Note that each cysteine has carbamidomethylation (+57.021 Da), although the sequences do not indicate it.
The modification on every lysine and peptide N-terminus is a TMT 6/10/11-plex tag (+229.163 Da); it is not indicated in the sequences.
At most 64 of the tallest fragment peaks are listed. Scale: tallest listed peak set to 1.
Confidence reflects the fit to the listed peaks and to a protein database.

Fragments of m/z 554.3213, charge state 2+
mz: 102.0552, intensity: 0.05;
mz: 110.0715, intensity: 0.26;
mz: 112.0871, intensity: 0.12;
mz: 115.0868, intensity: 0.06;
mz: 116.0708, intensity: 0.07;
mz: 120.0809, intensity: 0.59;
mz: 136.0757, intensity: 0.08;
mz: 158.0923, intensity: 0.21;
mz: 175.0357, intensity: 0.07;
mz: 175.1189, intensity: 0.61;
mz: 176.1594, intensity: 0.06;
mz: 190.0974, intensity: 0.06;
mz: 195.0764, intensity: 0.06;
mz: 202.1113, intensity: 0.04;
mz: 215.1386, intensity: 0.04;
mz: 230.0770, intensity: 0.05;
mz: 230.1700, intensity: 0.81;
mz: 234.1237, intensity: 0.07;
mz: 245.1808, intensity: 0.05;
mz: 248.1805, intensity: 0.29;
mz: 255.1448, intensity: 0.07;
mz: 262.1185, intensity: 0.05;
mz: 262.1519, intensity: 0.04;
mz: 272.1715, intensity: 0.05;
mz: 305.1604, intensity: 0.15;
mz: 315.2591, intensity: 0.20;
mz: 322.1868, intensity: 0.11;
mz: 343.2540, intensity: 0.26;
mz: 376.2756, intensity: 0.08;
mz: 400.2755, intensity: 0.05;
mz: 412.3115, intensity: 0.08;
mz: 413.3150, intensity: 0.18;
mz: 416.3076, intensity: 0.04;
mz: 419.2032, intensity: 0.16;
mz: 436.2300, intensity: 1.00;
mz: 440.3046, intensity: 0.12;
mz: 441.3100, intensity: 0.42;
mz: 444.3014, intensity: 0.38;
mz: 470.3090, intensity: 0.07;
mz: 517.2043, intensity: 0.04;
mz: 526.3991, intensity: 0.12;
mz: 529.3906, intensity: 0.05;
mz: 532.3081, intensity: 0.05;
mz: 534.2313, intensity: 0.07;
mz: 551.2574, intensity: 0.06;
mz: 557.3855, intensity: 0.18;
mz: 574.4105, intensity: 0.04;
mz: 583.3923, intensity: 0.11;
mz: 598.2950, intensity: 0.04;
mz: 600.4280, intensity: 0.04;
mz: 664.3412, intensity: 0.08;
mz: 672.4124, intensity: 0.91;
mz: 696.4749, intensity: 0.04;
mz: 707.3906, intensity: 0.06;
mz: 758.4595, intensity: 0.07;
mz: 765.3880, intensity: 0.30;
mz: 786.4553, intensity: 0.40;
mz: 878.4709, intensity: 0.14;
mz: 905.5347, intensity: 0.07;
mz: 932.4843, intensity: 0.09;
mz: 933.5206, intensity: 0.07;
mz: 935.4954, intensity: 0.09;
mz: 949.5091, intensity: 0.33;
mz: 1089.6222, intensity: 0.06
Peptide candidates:
#1 LTIDNFR	99%
Modifications: only the fixed ones; Formula: C47[13C]4H83N12[15N]O14; Mass error: -0.6 ppm; Bond coverage: 6 of 6; Residues the ladder does not order: none
Assigned peaks: 112.0871 [Imm-R-NH3] | 120.0809 [Imm-F] | 158.0923 [y1-NH3] | 175.1189 [y1] | 215.1386 [internal TI] | 230.0770 [internal DN] | 230.1700 [intact tag] | 234.1237 [internal NF-CO] | 262.1185 [internal NF] | 305.1604 [y2-NH3] | 315.2591 [a1] | 322.1868 [y2] | 343.2540 [b1] | 416.3076 [a2] | 419.2032 [y3-NH3] | 436.2300 [y3] | 444.3014 [b2] | 529.3906 [a3] | 534.2313 [y4-NH3] | 551.2574 [y4] | 557.3855 [b3] | 664.3412 [y5] | 672.4124 [b4] | 758.4595 [a5] | 765.3880 [y6] | 786.4553 [b5] | 905.5347 [a6] | 933.5206 [b6]

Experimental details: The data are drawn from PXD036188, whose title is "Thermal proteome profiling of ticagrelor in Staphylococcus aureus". The analysed material came from Staphylococcus aureus. Experimental condition: tmt mix: ticagrelor doses and temperatures (2D thermal proteome profiling). The protease here was trypsin. The data come from Q Exactive.